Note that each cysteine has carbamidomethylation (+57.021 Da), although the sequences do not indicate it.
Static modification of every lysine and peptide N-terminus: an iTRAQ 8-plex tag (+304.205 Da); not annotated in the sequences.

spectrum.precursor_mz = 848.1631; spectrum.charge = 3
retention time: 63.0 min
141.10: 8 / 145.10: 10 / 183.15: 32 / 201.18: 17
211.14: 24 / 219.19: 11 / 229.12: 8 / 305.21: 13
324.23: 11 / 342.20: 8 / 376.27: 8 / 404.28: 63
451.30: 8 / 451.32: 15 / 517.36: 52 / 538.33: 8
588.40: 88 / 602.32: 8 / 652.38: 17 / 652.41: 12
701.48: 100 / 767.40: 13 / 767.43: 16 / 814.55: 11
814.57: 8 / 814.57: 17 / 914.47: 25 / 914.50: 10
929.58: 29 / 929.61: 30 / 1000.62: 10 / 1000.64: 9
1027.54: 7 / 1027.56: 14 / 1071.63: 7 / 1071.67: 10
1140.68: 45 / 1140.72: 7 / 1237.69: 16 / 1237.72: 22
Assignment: VIALLDAASFPILFDNSK (near certain, 99%)
Elemental formula: C105[13C]14H192N26[15N]2O32; Calculated monoisotopic mass: 2541.4668 Da; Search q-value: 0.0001; Protein match: Allene oxide synthase (Ahy_A03g016596, A0A445E3T0); Species: Arachis hypogaea; Stretches of unproven order: S9-F10, P11-I12, D15-S17
Fragment matches: 451.32 -> y1; 767.43 -> y4; 914.50 -> y5; 1027.56 -> y6; 1237.72 -> y8; 404.28 -> b1; 517.36 -> b2; 588.40 -> b3; 701.48 -> b4; 814.57 -> b5; 929.61 -> b6; 1000.64 -> b7; 1071.67 -> b8; 1140.68 -> b9-H2O; 183.15 -> int PI-CO; 211.14 -> int PI; 229.12 -> int LD; 324.23 -> int PIL; 342.20 -> int LLD

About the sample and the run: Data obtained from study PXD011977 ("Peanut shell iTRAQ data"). Taxonomy: Arachis hypogaea. Recorded for this sample: run type: fraction series; material: shell; extract: high-pH reversed-phase peptide fraction; itraq channels: mixed treatment conditions. The protease here was trypsin. The experiment used TripleTOF 5600 as its mass spectrometer.